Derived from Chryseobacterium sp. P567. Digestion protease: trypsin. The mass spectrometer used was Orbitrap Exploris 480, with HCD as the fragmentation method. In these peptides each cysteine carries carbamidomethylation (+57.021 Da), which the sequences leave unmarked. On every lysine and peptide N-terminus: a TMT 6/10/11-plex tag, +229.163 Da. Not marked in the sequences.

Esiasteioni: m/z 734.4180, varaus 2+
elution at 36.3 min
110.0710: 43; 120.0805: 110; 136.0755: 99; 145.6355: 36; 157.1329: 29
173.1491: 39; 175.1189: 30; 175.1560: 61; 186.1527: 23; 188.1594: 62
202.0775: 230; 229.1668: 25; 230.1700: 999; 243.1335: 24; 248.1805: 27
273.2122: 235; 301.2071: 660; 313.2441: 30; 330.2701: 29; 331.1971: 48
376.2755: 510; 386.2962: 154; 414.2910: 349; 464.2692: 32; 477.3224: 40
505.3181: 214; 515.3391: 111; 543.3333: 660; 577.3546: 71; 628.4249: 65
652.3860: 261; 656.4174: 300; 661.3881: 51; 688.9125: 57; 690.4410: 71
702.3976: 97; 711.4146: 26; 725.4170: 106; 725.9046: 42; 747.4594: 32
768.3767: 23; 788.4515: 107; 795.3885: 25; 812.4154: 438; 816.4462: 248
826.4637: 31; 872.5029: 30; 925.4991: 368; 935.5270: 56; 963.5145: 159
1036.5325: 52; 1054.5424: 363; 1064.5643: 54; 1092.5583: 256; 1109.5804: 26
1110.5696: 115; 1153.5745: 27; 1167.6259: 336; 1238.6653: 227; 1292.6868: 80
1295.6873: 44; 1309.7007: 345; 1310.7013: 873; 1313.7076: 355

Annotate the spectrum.
imm(F) 120.08
cleaved tag 230.17
int(IE) 243.13
a1 273.21
b1 301.21
y1 376.28
a2 386.30
b2 414.29
y2 505.32
a3 515.34
b3 543.33
a4 628.42
y3 652.39
b4 656.42
precursor-H2O++ 725.42
precursor-NH3++ 725.90
a5 788.45
y4-NH3 795.39
y4 812.42
b5 816.45
y5 925.50
a6 935.53
b6 963.51
y6-H2O 1036.53
y6 1054.54
a7 1064.56
b7 1092.56
y7 1167.63

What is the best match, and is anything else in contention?
AIELCFEK (confidence 99%)

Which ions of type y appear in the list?
y1, y2, y3, y4, y5, y6 and y7.

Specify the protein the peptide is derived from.
2-succinyl-5-enolpyruvyl-6-hydroxy-3-cyclohexene-1-carboxylate synthase (menD, A0AAD0YXY2, Chryseobacterium indologenes), residues 154 to 161.

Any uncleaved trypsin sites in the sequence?
Missed cleavages: none.

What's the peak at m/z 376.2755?
Identity of m/z 376.2755: y1 - the last residue (K), charge 1+.